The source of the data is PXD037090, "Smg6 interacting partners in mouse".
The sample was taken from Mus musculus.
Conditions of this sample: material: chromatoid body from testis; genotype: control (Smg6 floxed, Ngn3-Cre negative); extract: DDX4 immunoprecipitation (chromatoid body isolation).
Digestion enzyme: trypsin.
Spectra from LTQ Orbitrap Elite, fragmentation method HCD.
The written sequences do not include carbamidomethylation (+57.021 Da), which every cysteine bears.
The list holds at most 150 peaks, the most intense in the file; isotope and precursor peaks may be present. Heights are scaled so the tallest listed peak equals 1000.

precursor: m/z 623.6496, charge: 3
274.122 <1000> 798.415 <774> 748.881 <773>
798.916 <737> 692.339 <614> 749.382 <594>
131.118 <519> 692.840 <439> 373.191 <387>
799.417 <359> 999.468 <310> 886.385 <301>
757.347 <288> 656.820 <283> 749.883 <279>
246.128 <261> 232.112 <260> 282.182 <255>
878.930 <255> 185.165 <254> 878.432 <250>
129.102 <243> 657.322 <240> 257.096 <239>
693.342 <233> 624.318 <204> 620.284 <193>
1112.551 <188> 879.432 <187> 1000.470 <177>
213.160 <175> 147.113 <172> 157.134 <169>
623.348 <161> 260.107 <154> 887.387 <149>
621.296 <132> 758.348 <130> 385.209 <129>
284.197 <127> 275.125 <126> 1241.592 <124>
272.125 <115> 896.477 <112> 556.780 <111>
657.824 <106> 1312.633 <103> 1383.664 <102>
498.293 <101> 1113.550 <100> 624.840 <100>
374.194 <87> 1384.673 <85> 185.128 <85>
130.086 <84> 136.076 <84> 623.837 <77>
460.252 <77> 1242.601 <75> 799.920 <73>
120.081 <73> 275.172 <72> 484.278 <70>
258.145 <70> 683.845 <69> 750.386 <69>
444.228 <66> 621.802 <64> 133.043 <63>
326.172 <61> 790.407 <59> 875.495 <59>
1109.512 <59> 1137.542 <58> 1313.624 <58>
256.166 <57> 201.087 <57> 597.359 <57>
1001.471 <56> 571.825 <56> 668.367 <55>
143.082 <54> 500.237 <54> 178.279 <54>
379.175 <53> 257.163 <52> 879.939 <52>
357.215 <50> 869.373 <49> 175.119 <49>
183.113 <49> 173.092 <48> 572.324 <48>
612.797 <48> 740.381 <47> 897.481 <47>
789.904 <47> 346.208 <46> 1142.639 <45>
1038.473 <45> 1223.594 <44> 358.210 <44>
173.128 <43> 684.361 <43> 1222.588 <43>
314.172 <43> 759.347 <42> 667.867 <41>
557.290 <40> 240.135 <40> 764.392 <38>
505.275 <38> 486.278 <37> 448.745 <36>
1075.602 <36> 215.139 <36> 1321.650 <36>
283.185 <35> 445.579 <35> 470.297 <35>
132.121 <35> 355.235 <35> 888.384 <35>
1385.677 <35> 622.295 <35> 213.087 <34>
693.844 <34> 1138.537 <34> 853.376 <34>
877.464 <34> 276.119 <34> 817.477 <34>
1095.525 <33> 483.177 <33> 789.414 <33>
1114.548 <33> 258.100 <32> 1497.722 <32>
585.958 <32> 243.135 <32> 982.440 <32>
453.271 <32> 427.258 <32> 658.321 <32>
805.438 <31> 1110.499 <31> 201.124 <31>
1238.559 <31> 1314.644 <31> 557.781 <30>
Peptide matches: {"LCVLAAELLEHCNAQK": "firm, 99%"}
Mods: only the fixed ones; Theoretical neutral mass: 1867.9284 Da; Backbone bonds with an ion: 15 of 15; Protein: Tudor domain-containing protein 1 (Tdrd1, Q99MV1); Position in protein: 961-976; Residues the ladder does not order: none
Fragment annotation: [(129.102, "y1-H2O"), (130.086, "y1-NH3"), (133.043, "Imm-C(cam)"), (143.082, "internal-AA"), (147.113, "y1"), (157.134, "internal-LA-CO"), (173.092, "internal-AE-CO"), (185.128, "internal-LA"), (185.165, "internal-VL-CO"), (201.087, "internal-AE"), (213.160, "internal-VL"), (215.139, "internal-EL-CO"), (232.112, "internal-CV-CO"), (243.135, "internal-EL"), (246.128, "a2"), (256.166, "internal-LAA"), (257.163, "y2-H2O"), (258.145, "y2-NH3"), (260.107, "internal-CV"), (272.125, "internal-AAE"), (274.122, "b2"), (275.125, "b2 iso1"), (275.172, "y2"), (284.197, "internal-VLA"), (314.172, "internal-AEL"), (346.208, "y3"), (355.235, "internal-VLAA"), (373.191, "b3"), (374.194, "b3 iso1"), (379.175, "y6^2"), (385.209, "internal-LAAE"), (427.258, "internal-AELL"), (444.228, "internal-CVLA"), (460.252, "y4"), (483.177, "internal-HCNA"), (486.278, "b4"), (500.237, "y8^2"), (556.780, "y9^2"), (585.958, "y15^3"), (620.284, "y5"), (621.296, "y10^2"), (621.802, "y10^2 iso1"), (656.820, "y11^2"), (657.322, "y11^2 iso1"), (657.824, "y11^2 iso2"), (658.321, "y11^2 iso3"), (692.339, "y12^2"), (692.840, "y12^2 iso1"), (693.342, "y12^2 iso2"), (693.844, "y12^2 iso3"), (748.881, "y13^2"), (749.382, "y13^2 iso1"), (749.883, "y13^2 iso2"), (750.386, "y13^2 iso3"), (757.347, "y6"), (758.348, "y6 iso1"), (759.347, "y6 iso2"), (789.414, "y14-H2O^2"), (789.904, "y14-NH3^2"), (790.407, "y14-NH3^2 iso1"), (798.415, "y14^2"), (798.916, "y14^2 iso1"), (799.417, "y14^2 iso2"), (799.920, "y14^2 iso3"), (878.432, "y15^2"), (878.930, "y15^2 iso1"), (879.432, "y15^2 iso2"), (879.939, "y15^2 iso3"), (886.385, "y7"), (887.387, "y7 iso1"), (888.384, "y7 iso2"), (982.440, "y8-NH3"), (999.468, "y8"), (1000.470, "y8 iso1"), (1001.471, "y8 iso2"), (1095.525, "y9-NH3"), (1112.551, "y9"), (1113.550, "y9 iso1"), (1114.548, "y9 iso2"), (1223.594, "y10-H2O"), (1241.592, "y10"), (1242.601, "y10 iso1"), (1312.633, "y11"), (1383.664, "y12"), (1384.673, "y12 iso1"), (1385.677, "y12 iso2")]